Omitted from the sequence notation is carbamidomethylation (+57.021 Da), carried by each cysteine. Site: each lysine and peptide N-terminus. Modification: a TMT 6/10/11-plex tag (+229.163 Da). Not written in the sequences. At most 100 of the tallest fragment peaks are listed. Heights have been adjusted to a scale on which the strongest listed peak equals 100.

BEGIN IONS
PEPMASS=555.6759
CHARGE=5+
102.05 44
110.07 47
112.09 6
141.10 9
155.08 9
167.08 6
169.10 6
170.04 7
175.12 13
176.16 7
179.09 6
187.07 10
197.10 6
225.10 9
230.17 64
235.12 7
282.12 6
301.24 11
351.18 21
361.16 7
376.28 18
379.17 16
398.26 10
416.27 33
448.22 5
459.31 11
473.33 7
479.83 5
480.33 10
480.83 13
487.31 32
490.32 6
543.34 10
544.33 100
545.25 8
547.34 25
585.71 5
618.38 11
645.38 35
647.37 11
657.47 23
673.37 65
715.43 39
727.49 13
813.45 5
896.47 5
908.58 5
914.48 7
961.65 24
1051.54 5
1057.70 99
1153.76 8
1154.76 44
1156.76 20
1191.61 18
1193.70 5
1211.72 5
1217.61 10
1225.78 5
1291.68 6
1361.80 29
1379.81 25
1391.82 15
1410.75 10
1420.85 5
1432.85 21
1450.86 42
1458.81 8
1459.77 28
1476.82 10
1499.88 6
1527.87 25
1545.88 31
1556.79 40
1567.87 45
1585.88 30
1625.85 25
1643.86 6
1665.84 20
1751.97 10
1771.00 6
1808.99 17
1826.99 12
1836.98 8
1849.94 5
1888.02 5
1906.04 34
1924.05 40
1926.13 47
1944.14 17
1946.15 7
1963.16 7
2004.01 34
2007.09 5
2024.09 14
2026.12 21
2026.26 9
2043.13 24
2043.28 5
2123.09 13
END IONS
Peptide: VSAGEPGSHPS[+79.9663]PAPRRS[+79.9663]PAGNK 0.95
Modified residues: phosphorylation on S11 and phosphorylation on S17
Formula: C106[13C]8H188N34[15N]2O40P2
Monoisotopic mass: 2773.3468 Da
Mass error: -1.3 ppm
Explained intensity: 40%
Bonds covered: 13 of 21
Source protein: FERM, ARHGEF and pleckstrin domain-containing protein 1 (FARP1, Q9Y4F1)
Position in protein: 417-438
Taxon: Homo sapiens
Observed mass: 2773.343 Da
Residues whose order the peaks leave open: V1-S2, P6-S8, P10-S11, P12-A13, P14-S17
Fragment ions:
y1	376.28
y2	490.32
y3	547.34
y4	618.38
y5	715.43
y9	1291.68
y11	1459.77
b2	416.27
b3	487.31
b4	544.33
b5	673.37
b8	914.48
b9	1051.54
y9-H3PO4	1193.70
y11-H3PO4	1361.80
y13-H3PO4	1625.85
y15-H3PO4	1849.94
y17-H3PO4	2004.01
b2-H2O	398.26
b8-H2O	896.47
b11-H3PO4	1217.61
a1	301.24
a3	459.31
a5	645.38
GSH internal	282.12
PGSH internal	379.17
imm(E)	102.05
imm(H)	110.07
imm(R-NH3)	112.09
cleaved tag	230.17

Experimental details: The sample material stems from Homo sapiens. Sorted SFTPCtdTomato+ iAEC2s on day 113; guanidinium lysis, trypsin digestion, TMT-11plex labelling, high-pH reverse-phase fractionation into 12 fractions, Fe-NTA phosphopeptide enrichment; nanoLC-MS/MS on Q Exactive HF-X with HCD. Enzyme: trypsin. Instrument for these spectra: Q Exactive HF-X. Fragment m/z values are singly charged equivalents where a charge could be assigned, and as recorded otherwise.